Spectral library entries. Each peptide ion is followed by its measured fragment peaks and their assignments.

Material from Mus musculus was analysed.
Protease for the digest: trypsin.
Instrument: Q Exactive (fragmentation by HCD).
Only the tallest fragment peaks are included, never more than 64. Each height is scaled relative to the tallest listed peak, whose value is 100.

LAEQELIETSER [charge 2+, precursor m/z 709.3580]
101.071 15 immonium Q
102.055 27 immonium E
120.080 10
129.065 18
129.102 50
130.086 8
136.075 26
147.112 14
157.133 53 a2
175.118 28 y1
183.076 11 int AE-H2O
183.112 7
185.128 66 b2
200.102 15
201.086 18 int AE
201.123 13
202.107 7
240.097 28 int EQ-H2O
243.134 10 int EL
244.165 14
258.108 24 int EQ
259.092 13
277.140 7
284.123 9
284.196 24
302.876 38
308.681 8
314.170 25 b3
329.144 14 int AEQ
352.113 7
354.164 7
369.140 19
370.123 9
391.193 14 y3
454.227 8
482.223 9
492.240 48 y4
544.243 8
571.270 7 b5
588.334 8
603.269 16 y5-H2O
621.282 87 y5
621.338 7
654.309 12
687.819 13
734.365 100 y6
791.394 24
847.449 80 y7
849.428 14
940.533 10
941.543 11
958.484 9 y8-H2O
976.491 62 y8
985.539 11
1035.527 19
1104.549 17 y9
1105.531 25
1119.531 16
1134.597 7
1216.587 11
1233.590 20 y10
1234.582 27
1304.632 12 y11
1305.624 15 y11 isotope
How sure: confident